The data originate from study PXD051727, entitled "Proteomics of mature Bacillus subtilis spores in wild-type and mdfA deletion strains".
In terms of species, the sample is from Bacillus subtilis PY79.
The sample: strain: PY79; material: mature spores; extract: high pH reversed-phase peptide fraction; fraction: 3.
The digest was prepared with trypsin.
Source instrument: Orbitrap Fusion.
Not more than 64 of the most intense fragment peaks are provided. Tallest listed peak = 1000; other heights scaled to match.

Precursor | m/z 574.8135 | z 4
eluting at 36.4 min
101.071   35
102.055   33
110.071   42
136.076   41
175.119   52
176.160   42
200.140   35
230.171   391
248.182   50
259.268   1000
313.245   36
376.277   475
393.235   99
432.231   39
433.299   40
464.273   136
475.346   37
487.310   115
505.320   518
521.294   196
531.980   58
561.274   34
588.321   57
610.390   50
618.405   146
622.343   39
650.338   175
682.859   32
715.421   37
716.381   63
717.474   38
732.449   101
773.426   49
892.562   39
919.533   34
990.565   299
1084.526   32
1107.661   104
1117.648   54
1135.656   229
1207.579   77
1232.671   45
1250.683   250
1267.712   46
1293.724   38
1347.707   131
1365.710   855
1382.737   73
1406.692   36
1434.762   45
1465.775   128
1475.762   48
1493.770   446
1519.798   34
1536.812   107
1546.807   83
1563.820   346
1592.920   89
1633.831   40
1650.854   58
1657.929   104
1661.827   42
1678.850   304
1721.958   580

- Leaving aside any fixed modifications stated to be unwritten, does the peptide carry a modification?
  Yes (a TMT 6/10/11-plex tag on the N-terminus, a TMT 6/10/11-plex tag on K6 and a TMT 6/10/11-plex tag on K14).

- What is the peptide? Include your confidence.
  #1 (tmt)-YAGEQK(tmt)DDQANIEK(tmt) | 99%

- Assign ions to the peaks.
  376.277,y(1)+ +K(tmt)
505.320,y(2)+ +E
618.405,y(3)+ +I
732.449,y(4)+ +N
393.235,b(1)+ +(tmt)-Y
464.273,b(2)+ +A
521.294,b(3)+ +G
650.338,b(4)+ +E
1135.656,b(6)+ +QK(tmt)
1250.683,b(7)+ +D
1365.710,b(8)+ +D
1493.770,b(9)+ +Q
1678.850,b(11)+ +AN
487.310,y(2)-H2O+
715.421,y(4)-NH3+
1117.648,b(6)-H2O+
1232.671,b(7)-H2O+
1347.707,b(8)-H2O+
1475.762,b(9)-H2O+
1546.807,b(10)-H2O+
1661.827,b(11)-NH3+
622.343,a(4)+
1107.661,a(6)+
1465.775,a(9)+
1650.854,a(11)+
588.321,int K(tmt)DD
716.381,int QK(tmt)DD
101.071,imm Q
102.055,imm E
136.076,imm Y
230.171,whole tag